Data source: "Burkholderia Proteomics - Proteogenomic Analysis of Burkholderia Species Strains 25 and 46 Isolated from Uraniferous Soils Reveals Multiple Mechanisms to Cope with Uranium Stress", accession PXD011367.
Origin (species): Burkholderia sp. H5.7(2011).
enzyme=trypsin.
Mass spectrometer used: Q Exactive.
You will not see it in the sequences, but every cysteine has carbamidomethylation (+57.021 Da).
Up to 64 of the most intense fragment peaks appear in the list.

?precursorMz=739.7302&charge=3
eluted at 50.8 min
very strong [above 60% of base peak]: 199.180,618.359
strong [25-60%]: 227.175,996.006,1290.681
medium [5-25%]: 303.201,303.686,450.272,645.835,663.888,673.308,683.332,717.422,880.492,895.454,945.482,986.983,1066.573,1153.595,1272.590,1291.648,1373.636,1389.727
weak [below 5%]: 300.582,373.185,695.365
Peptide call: IITTANDVVHSWYVPAFGVK
Certainty: 0.99
PTMs: none; Monoisotopic mass: 2216.1630 Da; Bond coverage: 11 of 19; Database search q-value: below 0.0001; Order not fixed by the main ion series: T4-V8, P15-A16, G18-K20
Matched peaks:
- 303.201: y3
- 450.272: y4
- 618.359: y6
- 717.422: y7
- 880.492: y8
- 1066.573: y9
- 1153.595: y10
- 1290.681: y11
- 645.835: y11²⁺
- 1389.727: y12
- 695.365: y12²⁺
- 945.482: y17²⁺
- 996.006: y18²⁺
- 227.175: b2
- 986.983: y18-H2O²⁺
- 199.180: a2
- 373.185: internal PAFG